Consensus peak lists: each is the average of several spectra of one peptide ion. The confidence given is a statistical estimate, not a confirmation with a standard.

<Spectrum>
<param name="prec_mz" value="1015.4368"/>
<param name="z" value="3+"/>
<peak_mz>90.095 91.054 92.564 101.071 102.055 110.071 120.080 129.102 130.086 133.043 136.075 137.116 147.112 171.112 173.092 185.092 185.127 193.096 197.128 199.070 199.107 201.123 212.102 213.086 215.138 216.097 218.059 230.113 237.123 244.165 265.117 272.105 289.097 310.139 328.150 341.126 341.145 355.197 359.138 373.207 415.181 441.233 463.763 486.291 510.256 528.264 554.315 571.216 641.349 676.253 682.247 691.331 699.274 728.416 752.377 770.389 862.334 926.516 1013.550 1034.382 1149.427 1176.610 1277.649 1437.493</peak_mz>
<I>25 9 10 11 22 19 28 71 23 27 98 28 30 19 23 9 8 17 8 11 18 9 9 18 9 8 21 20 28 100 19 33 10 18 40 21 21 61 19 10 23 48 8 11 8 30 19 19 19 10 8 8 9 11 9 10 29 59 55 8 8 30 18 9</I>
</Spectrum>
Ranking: {"C[-17.0265]KSPDQYGDNC[+57.0215]EVC[+57.0215]GATYSPTELIEPK": 0.90}
PTMs: ammonia loss on C1, carbamidomethylation on C11 and carbamidomethylation on C14; Elemental formula: C128H194N32O48S3; Monoisotopic mass: 3043.2885 Da; Share of listed intensity explained: 61%; Backbone bonds with an ion: 10 of 26; From protein: Methionine--tRNA ligase (metG, P00959); Stretches of unproven order: C1-G8, D9-A16, P20-T21, E22-L23
Assigned peaks:
* 101.071 = Q immonium
* 102.055 = E immonium
* 129.102 = y1-H2O
* 130.086 = y1-NH3
* 133.043 = C(cam) immonium
* 136.075 = Y immonium
* 147.112 = y1
* 212.102 = int(GAT-H2O)
* 230.113 = int(GAT)
* 244.165 = y2
* 289.097 = int(C[+57.0215]GA)
* 310.139 = int(PTE-H2O)
* 328.150 = int(PTE)
* 341.145 = int(PDQ)
* 355.197 = y3-H2O
* 373.207 = y3
* 415.181 = int(SPTE)
* 441.233 = int(PTEL)
* 463.763 = y8(2+)
* 486.291 = y4
* 554.315 = int(PTELI)
* 676.253 = int(PDQYGD)
* 728.416 = y6
* 862.334 = b8
* 926.516 = y8
* 1013.550 = y9
* 1176.610 = y10
* 1277.649 = y11

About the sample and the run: This sample is of Escherichia coli origin. Fragmentation type: HCD.